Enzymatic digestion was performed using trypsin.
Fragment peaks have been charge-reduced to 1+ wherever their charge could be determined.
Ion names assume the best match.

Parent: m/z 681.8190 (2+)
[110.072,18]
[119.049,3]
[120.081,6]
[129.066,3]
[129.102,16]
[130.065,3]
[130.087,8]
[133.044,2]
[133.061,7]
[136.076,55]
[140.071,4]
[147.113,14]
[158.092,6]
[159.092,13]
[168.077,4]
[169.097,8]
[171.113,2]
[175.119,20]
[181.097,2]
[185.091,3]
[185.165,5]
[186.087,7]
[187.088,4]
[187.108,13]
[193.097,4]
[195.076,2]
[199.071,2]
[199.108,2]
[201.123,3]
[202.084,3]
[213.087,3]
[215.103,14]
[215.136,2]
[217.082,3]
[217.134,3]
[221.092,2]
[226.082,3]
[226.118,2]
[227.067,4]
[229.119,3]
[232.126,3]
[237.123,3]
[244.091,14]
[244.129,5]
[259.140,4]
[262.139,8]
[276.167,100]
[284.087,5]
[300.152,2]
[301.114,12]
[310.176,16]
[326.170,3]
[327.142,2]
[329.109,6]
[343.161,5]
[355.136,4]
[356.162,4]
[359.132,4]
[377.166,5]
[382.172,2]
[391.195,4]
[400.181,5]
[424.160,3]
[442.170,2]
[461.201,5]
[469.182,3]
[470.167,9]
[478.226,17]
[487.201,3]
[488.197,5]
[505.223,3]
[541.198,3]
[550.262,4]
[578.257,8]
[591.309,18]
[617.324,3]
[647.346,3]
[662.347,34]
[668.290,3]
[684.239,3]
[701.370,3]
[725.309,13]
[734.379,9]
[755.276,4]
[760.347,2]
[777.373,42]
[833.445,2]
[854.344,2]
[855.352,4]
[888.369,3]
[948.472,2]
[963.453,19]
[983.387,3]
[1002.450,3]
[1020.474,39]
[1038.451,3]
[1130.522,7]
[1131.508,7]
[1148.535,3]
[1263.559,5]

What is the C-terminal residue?
Arginine (R)

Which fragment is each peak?
y1-NH3 = 158.09 | immonium W = 159.09 | y1 = 175.12 | internal QG = 186.09 | a2 = 187.11 | internal DT-H2O = 199.07 | internal LS = 201.12 | b2 = 215.10 | internal DT = 217.08 | internal DQ = 244.09 | y2-NH3 = 259.14 | y2 = 276.17 | internal DQG = 301.11 | b3 = 343.16 | internal GWD = 359.13 | b4-H2O = 382.17 | y3 = 391.20 | b4 = 400.18 | y4-NH3 = 461.20 | y4 = 478.23 | y5 = 591.31 | y6 = 662.35 | y7-NH3 = 760.35 | y7 = 777.37 | y8 = 963.45 | y9 = 1020.47 | y10-H2O = 1130.52 | y10-NH3 = 1131.51 | y10 = 1148.54 | y11 = 1263.56

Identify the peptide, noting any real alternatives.
VDQGWDALSDTR (almost certain, 99%)

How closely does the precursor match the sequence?
Calculation gives m/z 681.8179, hence an error of +1.7 ppm.

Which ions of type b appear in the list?
b2, b3 and b4.

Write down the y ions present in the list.
y1, y2, y3, y4, y5, y6, y7, y8, y9, y10 and y11.

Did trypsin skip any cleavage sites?
The peptide contains none.